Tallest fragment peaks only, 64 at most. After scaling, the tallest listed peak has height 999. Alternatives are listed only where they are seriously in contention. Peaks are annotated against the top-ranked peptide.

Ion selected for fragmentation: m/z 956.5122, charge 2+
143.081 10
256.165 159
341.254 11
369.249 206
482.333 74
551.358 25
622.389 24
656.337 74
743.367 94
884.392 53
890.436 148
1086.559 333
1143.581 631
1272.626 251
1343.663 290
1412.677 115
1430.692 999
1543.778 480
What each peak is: 1430.69 (y14); 1143.58 (y11); 1543.78 (y15); 1086.56 (y10); 1343.66 (y13); 1272.63 (y12); 369.25 (b3); 256.17 (b2); 890.44 (y8); 1412.68 (y14-H2O); 743.37 (y7); 482.33 (b4); 656.34 (y6); 551.36 (b5-H2O); 622.39 (b6-H2O); 341.25 (a3); 143.08 (b1)
Possible sequences:
- (+43.01)-VIIISAEGPVFSSGHDLK, highly likely
Mods: carbamylation on the N-terminus
Chemical formula: C86H138N22O27
Calculated monoisotopic mass: 1911.0102 Da
Matched intensity: 99%
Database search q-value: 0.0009
Protein: Enoyl-CoA hydratase domain-containing protein 3, mitochondrial (ECHDC3, Q96DC8)
Residues: 93-110
Measured neutral mass: 1911.010 Da

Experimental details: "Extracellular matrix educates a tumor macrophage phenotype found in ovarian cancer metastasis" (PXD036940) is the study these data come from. The origin of the sample is Homo sapiens. The study asks whether the tumor extracellular matrix directly educates tumor-associated macrophage phenotypes in ovarian cancer omental metastasis. Patient metastatic tissues were decellularized, and their ECM composition was profiled by ECM-focused proteomics; these profiles were grouped into ECM composition groups and related to disease score and immune cell counts. Monocytes were then cultured on the decellularized tissues. Cleavage enzyme: trypsin. The experiment used Q Exactive as its mass spectrometer.